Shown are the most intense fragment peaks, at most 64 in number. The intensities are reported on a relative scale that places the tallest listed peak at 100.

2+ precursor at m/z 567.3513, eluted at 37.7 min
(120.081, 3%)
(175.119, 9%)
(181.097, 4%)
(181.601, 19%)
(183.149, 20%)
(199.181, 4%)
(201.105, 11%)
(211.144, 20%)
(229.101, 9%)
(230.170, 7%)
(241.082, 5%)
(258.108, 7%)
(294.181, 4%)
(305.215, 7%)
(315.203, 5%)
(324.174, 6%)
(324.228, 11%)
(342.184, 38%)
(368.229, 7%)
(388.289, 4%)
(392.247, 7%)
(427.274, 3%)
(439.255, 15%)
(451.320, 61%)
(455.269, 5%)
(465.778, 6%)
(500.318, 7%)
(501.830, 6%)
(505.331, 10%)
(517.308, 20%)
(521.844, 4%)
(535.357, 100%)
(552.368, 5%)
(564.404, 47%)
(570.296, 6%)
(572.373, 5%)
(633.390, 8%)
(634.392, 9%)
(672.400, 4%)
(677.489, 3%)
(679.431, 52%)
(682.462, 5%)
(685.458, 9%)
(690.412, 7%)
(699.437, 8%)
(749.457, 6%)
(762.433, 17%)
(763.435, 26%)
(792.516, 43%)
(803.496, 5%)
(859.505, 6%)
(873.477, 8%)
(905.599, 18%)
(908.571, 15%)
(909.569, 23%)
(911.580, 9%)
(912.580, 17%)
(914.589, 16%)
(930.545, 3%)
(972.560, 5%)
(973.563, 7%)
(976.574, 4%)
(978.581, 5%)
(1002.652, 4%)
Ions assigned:
| m/z | ion |
|---|---|
| 201.105 | a2 |
| 229.101 | b2 |
| 305.215 | whole tag |
| 324.174 | b3-18 |
| 324.228 | int. PLL |
| 342.184 | b3 |
| 427.274 | a4 |
| 439.255 | int. PLLD |
| 451.320 | y1 |
| 455.269 | b4 |
| 501.830 | y6(2+) |
| 564.404 | y2 |
| 570.296 | b5 |
| 679.431 | y3 |
| 792.516 | y4 |
| 905.599 | y5 |
| 1002.652 | y6 |
Call: MPLLDIK(+304.21) (0.99)
Molecular formula: C46[13C]7H93N9[15N]2O13S
Calculated monoisotopic mass: 1132.6851 Da
Share of listed intensity explained: 40%
Backbone bonds with an ion: 6 of 6
Protein match: Small integral membrane protein 29 (Smim29, Q8R043)
Protein positions: 95-101

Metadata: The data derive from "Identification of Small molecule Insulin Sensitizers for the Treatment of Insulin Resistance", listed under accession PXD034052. Species sampled: Mus musculus. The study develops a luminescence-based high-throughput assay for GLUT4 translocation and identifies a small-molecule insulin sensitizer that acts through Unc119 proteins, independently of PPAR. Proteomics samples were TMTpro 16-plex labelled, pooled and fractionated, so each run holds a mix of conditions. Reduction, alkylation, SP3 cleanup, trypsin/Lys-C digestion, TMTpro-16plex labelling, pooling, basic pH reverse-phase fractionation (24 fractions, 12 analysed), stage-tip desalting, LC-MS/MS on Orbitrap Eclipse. The sample: multiplex: pooled TMTpro-16plex channels of mixed experimental conditions. Cleaved with trypsin. MS/MS on Orbitrap Eclipse, fragmentation by HCD.